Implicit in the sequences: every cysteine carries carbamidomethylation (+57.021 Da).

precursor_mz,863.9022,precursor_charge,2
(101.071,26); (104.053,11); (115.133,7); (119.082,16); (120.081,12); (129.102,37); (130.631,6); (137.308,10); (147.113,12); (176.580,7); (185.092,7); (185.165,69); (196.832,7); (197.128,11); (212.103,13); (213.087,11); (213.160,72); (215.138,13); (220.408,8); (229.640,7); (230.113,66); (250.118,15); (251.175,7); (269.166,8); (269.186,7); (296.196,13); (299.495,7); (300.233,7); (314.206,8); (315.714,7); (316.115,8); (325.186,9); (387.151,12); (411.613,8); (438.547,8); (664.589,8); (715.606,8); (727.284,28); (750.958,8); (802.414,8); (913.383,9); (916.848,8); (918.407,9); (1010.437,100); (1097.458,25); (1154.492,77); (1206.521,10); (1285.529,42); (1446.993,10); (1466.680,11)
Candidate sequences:
1. VLTQMGSPSVRCSSMS, 0.99
PTMs: only the fixed ones | Theoretical neutral mass: 1725.7848 Da | Share of listed intensity explained: 65% | Cleavages seen: 8 of 15 | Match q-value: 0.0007 | Taxon: Mus musculus | Observed mass: 1725.790 Da | Order not fixed by the main ion series: V1-L2, S9-V10, R11-S16
Fragment annotation: 1010.437 (y9), 1154.492 (y11), 213.160 (b2), 185.165 (a2), 230.113 (internal TQ), 1285.529 (y12), 727.284 (y6), 101.071 (immonium Q), 1097.458 (y10), 296.196 (b3-H2O), 212.103 (internal TQ-H2O), 215.138 (internal LT), 197.128 (internal LT-H2O), 104.053 (immonium M), 913.383 (y8), 314.206 (b3), 185.092 (internal SP)

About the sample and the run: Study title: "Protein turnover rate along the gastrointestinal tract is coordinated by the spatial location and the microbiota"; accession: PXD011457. The sample was prepared from Mus musculus. The study measures protein turnover and expression of intestinal epithelial cell proteins in mice by in vivo stable isotope labelling over time. Five intestinal segments are compared, and germ-free mice are compared with conventionally raised mice. Recorded for this sample: fraction: SAX fraction pH 11. The digestion used trypsin. The experiment used HCD for fragmentation.